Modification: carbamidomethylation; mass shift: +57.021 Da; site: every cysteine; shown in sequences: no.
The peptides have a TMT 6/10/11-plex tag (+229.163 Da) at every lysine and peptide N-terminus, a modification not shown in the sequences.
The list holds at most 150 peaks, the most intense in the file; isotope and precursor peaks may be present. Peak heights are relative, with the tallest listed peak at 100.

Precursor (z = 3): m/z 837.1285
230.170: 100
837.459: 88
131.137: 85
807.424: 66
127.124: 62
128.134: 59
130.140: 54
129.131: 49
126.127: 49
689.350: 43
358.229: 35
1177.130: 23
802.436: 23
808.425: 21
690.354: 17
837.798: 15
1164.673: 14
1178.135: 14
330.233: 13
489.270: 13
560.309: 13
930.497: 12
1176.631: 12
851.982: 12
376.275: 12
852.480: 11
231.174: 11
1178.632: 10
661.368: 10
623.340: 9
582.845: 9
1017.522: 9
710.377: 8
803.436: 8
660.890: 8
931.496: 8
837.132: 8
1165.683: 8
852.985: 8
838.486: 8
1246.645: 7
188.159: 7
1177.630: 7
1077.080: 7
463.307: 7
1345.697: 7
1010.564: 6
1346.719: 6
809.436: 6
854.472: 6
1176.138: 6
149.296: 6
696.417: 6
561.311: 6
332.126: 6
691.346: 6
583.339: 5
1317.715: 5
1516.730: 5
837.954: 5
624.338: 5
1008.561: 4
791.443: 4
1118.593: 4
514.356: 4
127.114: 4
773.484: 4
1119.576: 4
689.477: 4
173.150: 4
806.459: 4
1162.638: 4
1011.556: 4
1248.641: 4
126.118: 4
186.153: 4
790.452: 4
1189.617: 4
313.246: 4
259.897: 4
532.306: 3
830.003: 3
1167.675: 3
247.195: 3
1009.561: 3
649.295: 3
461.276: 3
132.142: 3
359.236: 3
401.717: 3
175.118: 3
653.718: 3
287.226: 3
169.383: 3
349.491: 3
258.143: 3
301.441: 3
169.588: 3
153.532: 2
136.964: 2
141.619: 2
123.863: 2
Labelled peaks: 376.28 y(1) +K, 463.31 y(2) +S, 623.34 y(3) +C, 710.38 y(4) +S, 807.42 y(5) +P, 1164.67 y(6) +K, 582.85 y(6)^2, 660.89 y(8)^2 +GV, 696.42 y(9)^2 +A, 790.45 y(11)^2 +ST, 854.47 y(12)^2 +Q, 358.23 b(1) +Q, 489.27 b(2) +M, 560.31 b(3) +A, 689.35 b(4) +E, 802.44 b(5) +I, 930.50 b(6) +Q, 1017.52 b(7) +S, 1118.59 b(8) +T, 1189.62 b(9) +A, 1246.65 b(10) +G, 1345.70 b(11) +V, 851.98 b(12)^2 +K, 330.23 a(1), 461.28 a(2), 532.31 a(3), 837.13 prec^3, 332.13 internal MAE, 514.36 internal GVK, 230.17 cleaved tag, 126.12 reporter, 126.13 reporter, 127.12 reporter, 128.13 reporter, 129.13 reporter, 130.14 reporter, 131.14 reporter, 132.14 reporter M+1, 231.17 cleaved tag M+1, 561.31 b(3) M+1, 624.34 y(3) M+1, 690.35 b(4) M+1, 803.44 b(5) M+1, 808.43 y(5) M+1, 852.48 b(12)^2 M+1, 852.99 b(12)^2 M+2, 931.50 b(6) M+1, 1165.68 y(6) M+1
Proposed sequence: QMAEIQSTAGVKPSCSK (confidence 0.99)
Elemental formula: C98[13C]12H188N25[15N]3O33S2
Precursor mass error: -0.5 ppm
Share of listed intensity explained: 72%
Cleavages seen: 16 of 16
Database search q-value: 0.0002
Observed mass: 2508.364 Da

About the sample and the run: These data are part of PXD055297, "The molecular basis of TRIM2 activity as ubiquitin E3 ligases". Organisms in this study: Homo sapiens and Mus musculus. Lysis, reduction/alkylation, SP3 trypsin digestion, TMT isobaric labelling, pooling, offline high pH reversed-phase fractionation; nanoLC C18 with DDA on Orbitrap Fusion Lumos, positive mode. Experimental condition: method: TMT isobaric labelling, high pH reversed-phase fractionation, nanoLC-MS/MS DDA; fraction: fraction 3. Proteins were digested with trypsin. MS/MS fragmentation: HCD.